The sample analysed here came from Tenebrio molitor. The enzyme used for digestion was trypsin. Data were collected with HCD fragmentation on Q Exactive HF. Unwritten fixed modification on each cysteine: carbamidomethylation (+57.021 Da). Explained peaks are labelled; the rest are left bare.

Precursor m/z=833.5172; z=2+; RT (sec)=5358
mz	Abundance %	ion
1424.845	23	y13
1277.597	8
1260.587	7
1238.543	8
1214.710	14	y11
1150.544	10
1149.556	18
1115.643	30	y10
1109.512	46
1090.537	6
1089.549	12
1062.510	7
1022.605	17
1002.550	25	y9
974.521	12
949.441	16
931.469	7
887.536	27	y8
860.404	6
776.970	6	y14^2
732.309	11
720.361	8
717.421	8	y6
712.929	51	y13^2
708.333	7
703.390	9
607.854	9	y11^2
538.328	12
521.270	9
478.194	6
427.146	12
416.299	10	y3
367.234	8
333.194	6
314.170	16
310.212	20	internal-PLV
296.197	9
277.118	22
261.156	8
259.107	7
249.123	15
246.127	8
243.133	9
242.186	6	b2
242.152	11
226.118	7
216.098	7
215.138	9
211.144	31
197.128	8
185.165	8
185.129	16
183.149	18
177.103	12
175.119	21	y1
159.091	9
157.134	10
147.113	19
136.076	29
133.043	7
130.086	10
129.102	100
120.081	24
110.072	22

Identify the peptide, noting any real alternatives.
1. IKPLVLDGLSVDKLR, probability 99%

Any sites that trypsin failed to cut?
Yes, 1; the enzyme did not cut after K13.